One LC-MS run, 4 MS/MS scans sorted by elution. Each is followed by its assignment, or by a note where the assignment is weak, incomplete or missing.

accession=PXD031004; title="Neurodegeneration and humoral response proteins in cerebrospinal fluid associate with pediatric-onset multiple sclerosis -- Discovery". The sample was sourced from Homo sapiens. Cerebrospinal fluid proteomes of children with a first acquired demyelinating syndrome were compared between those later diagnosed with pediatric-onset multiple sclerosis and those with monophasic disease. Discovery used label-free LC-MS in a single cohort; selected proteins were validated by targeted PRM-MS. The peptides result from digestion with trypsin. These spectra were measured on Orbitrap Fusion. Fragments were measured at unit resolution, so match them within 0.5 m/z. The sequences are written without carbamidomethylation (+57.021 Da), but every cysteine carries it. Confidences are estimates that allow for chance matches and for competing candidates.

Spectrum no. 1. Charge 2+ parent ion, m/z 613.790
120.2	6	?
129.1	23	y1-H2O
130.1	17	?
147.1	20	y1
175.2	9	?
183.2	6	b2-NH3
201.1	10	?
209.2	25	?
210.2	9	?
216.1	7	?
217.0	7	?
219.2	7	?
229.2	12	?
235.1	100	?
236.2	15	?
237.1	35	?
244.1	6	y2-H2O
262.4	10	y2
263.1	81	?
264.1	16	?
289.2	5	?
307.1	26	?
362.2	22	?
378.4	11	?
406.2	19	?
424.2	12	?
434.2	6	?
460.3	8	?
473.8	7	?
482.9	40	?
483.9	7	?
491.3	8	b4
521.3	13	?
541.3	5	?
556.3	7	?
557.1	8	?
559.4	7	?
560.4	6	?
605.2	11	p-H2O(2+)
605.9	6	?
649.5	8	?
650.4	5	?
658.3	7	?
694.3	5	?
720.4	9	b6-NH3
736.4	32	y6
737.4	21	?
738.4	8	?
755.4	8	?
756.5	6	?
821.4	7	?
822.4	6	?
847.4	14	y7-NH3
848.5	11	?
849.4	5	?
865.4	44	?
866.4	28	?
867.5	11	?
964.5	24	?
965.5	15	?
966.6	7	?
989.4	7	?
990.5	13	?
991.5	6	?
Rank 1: KAYQDMDIDK
Probability: 0.95
Not ruled out: none
Cleavages seen: 3 of 9 | Protein match: Charged multivesicular body protein 4a (CHMP4A, Q9BY43) | Measured neutral mass: 1225.565 Da

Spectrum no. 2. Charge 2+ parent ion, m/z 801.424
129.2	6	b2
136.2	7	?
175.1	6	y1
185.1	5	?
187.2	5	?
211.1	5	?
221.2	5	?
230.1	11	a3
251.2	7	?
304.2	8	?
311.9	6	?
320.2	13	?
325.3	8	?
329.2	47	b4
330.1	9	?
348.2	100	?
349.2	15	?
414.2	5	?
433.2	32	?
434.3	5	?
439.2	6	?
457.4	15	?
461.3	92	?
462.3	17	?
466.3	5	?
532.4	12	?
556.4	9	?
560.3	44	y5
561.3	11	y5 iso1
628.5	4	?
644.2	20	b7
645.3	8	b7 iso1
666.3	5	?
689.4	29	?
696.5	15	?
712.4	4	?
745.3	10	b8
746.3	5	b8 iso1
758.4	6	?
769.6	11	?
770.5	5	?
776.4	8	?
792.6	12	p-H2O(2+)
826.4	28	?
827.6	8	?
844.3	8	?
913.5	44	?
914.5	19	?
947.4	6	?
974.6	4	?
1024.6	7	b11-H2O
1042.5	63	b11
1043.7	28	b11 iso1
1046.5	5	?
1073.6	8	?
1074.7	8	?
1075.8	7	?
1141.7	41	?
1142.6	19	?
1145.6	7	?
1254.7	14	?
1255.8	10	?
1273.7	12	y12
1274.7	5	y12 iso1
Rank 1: GAEAFPATLSPGRTAR
Probability: 0.90
Not ruled out: none
Cleavages seen: 6 of 15 | Protein match: Serine/threonine-protein kinase LMTK1 (AATK, Q6ZMQ8) | Measured neutral mass: 1600.833 Da

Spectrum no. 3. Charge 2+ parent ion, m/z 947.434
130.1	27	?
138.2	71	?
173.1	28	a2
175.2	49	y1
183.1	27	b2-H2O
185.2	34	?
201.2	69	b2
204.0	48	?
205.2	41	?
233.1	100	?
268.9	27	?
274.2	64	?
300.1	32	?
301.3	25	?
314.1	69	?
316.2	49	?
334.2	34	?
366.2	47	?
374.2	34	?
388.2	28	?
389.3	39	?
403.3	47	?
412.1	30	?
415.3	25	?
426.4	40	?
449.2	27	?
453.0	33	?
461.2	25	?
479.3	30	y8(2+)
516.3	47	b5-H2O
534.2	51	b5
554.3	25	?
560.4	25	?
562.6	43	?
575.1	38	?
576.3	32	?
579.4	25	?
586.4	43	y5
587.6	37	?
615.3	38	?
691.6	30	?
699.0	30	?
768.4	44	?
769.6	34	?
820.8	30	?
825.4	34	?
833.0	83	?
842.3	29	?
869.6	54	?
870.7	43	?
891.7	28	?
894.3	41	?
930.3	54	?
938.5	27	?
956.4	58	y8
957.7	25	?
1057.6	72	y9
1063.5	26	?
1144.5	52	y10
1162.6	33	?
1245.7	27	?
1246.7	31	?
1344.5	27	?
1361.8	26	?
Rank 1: EAGEM[Oxidation]ESSTLQESPRAR
Probability: 0.90
Not ruled out: none
Cleavages seen: 7 of 16 | Protein match: Rho GTPase-activating protein 31 (ARHGAP31, Q2M1Z3) | Measured neutral mass: 1892.853 Da

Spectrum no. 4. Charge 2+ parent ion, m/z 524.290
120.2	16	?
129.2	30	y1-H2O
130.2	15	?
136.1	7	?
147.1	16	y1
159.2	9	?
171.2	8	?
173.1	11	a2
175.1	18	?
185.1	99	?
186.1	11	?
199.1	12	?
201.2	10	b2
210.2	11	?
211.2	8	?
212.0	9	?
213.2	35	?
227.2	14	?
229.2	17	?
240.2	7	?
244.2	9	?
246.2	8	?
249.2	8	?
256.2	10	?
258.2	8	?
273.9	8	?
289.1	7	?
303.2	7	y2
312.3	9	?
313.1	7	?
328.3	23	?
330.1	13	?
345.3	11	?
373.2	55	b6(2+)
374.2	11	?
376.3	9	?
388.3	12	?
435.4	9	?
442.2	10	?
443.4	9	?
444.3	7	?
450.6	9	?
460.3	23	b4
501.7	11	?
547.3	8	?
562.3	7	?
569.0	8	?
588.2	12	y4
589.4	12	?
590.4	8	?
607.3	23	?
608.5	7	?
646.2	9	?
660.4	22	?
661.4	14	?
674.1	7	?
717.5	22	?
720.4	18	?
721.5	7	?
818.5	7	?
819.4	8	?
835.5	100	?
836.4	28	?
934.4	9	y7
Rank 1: ISMQERRK
Probability: 0.75
Not ruled out: none
Measured neutral mass: 1046.565 Da